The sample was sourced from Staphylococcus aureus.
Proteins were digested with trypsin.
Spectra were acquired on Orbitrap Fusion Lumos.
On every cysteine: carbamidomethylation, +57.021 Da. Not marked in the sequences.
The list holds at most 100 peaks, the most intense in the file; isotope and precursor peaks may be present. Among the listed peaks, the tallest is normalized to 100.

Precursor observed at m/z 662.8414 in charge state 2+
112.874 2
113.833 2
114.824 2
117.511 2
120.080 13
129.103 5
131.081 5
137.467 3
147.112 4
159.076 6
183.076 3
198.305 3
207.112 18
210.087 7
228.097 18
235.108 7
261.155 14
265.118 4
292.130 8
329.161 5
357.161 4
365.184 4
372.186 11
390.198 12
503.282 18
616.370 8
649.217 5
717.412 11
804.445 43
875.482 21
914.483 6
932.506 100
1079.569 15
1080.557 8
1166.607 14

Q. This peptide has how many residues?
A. The peptide has 13 residues.

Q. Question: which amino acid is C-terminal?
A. Lysine [K].

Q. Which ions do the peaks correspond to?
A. y1 147.11 | y2 261.16 | y3 390.20 | y4 503.28 | y5 616.37 | y6 717.41 | y7 804.45 | y8 875.48 | y9 932.51 | y10 1079.57 | y11 1166.61 | b2 159.08 | y1-H2O 129.10 | y3-H2O 372.19 | y9-H2O 914.48 | b3-H2O 228.10 | a2 131.08 | internal SF-CO 207.11 | internal SF 235.11 | internal SFG 292.13 | F immonium 120.08

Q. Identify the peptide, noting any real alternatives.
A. GTSFGASTLLENK
Posterior probability: 99%
Other possibilities: n/a

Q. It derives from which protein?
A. Glutamate-1-semialdehyde 2,1-aminomutase 1 (hemL1, P0C1P8), residues 84 to 96 (other genes whose proteins hold it: 1).

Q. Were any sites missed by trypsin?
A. No, none.

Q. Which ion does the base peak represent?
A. The m/z 932.506 peak is y9, meaning the last 9 residues (GASTLLENK), charge 1+.